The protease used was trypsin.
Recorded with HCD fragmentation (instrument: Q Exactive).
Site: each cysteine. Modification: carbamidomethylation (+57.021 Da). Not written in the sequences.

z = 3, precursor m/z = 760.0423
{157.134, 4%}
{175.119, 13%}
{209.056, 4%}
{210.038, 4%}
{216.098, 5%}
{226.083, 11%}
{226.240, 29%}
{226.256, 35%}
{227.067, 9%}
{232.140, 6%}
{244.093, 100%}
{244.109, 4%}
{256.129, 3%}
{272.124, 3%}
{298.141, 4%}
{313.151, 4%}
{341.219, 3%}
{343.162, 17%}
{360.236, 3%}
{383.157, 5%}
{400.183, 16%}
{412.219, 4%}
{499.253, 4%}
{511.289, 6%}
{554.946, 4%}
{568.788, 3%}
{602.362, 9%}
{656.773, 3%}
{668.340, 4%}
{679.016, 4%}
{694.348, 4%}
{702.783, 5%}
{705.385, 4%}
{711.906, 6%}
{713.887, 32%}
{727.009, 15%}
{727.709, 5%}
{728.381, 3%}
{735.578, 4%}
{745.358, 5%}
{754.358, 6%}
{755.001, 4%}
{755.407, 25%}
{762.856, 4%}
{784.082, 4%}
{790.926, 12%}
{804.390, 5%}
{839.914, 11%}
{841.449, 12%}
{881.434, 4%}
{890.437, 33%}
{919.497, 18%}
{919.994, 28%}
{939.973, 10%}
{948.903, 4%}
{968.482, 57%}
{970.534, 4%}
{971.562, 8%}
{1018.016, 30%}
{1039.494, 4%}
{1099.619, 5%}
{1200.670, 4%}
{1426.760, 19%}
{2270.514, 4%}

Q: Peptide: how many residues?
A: It contains 20 residues.

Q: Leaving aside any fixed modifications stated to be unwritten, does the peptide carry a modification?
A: Yes, the following: phosphorylation on T8.

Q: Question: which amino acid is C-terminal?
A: R, arginine.

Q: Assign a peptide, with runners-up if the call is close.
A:
1) DQVGVTAT[Phospho]PETQQQIELGKR, near certain, 99%

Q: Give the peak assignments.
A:
244.093,b2
968.482,y17++
890.437,y15++
713.887,y12++
1018.016,y18++
919.994,y17-H3PO4++ M+1
755.407,y13-H3PO4++
1426.760,y12
919.497,y17-H3PO4++
343.162,b3
400.183,b4
175.119,y1
841.449,y15-H3PO4++
790.926,y14-H3PO4++
226.083,b2-H2O
839.914,y14++
939.973,y16++
227.067,b2-NH3
602.362,y5
971.562,y8
383.157,b4-NH3
804.390,y13++
216.098,a2
1099.619,y9
1200.670,y10
499.253,b5
679.016,y18+++
881.434,y15-H2O++
360.236,y3